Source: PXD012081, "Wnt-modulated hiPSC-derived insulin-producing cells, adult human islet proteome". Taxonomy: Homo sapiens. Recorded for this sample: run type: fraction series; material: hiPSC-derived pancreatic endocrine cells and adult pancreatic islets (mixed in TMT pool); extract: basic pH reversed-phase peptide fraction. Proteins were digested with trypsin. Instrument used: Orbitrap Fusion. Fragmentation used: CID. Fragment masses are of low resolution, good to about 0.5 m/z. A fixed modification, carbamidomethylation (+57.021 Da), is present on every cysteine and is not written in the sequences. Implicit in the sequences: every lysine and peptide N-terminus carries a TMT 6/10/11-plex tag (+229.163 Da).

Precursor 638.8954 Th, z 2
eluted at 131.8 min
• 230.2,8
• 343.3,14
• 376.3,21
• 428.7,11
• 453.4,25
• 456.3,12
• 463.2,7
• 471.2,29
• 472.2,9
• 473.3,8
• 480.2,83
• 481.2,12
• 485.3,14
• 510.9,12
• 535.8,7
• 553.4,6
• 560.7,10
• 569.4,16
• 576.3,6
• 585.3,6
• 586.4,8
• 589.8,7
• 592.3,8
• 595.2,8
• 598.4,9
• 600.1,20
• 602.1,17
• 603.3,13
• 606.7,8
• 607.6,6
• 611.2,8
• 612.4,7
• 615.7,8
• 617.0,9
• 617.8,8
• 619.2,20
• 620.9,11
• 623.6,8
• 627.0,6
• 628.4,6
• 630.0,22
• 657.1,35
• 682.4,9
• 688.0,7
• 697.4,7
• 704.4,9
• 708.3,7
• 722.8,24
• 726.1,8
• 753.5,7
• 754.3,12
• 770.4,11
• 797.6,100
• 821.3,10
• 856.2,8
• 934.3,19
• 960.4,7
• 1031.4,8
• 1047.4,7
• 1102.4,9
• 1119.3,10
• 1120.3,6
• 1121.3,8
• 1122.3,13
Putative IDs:
1. LLLIDYAAR [99%]
Molecular formula: C57[13C]4H102N13[15N]O15 | Precursor mass error: +0.7 ppm | Explained intensity: 33% | Bond coverage: 5 of 8 | From protein: Plexin-A3 (PLXNA3, P51805) | Organism: Homo sapiens | Measured neutral mass: 1275.776 Da | Order not shown by the fragments: Y6-R9
Fragment matches: 343.3 -> b1, 456.3 -> b2, 463.2 -> y4-NH3, 480.2 -> y4, 481.2 -> y4 13C, 569.4 -> b3, 595.2 -> y5, 630.0 -> precursor-H2O 2+, 682.4 -> b4, 708.3 -> y6, 797.6 -> b5